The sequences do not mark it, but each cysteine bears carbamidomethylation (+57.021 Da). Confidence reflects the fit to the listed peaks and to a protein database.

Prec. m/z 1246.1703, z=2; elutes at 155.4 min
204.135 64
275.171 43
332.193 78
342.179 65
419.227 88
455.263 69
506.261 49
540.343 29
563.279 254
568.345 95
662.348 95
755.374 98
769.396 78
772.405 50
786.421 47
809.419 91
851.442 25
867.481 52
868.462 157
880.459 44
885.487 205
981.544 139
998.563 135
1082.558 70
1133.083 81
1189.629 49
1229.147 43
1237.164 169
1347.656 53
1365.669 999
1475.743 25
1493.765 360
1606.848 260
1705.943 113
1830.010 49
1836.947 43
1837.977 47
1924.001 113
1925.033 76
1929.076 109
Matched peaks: {"y15": 1365.669, "y16": 1493.765, "y17": 1606.848, "y7": 563.279, "b8": 885.487, "p-H2O++": 1237.164, "b8-NH3": 868.462, "b9-NH3": 981.544, "b9": 998.563, "y18": 1705.943, "y20": 1924.001, "b18": 1929.076, "b5": 568.345, "y8": 662.348, "y9": 809.419, "y5": 419.227, "y23++": 1133.083, "y4": 332.193, "b7-NH3": 769.396, "y12": 1082.558, "b4": 455.263, "internal-LNN": 342.179, "y2": 204.135, "y15-H2O": 1347.656, "b8-H2O": 867.481, "y6": 506.261, "b17": 1830.010, "y24++": 1189.629, "b7": 786.421, "y10": 880.459, "y19": 1836.947, "y3": 275.171, "y16-H2O": 1475.743}
Putative peptide: ILNNLSMVIKPGETTAFVGSSGAGK
Match confidence: 99%
Also possible: nothing close
Chemical formula: C109H183N29O35S | Theoretical neutral mass: 2490.3152 Da | Precursor mass error: +4.3 ppm | Matched intensity: 92% | Backbone bonds with an ion: 19 of 24 | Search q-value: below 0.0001 | Protein's organism: Mus musculus | Precursor neutral mass: 2490.326 Da | Order taken from the database: P11-E13, G24-K25

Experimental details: The sample was obtained from Mus musculus. Sample details: material: primary hepatocytes; genotype: liver-specific Cluh knockout. The proteins underwent trypsin digestion. Fragmentation by HCD; spectra measured on Q Exactive.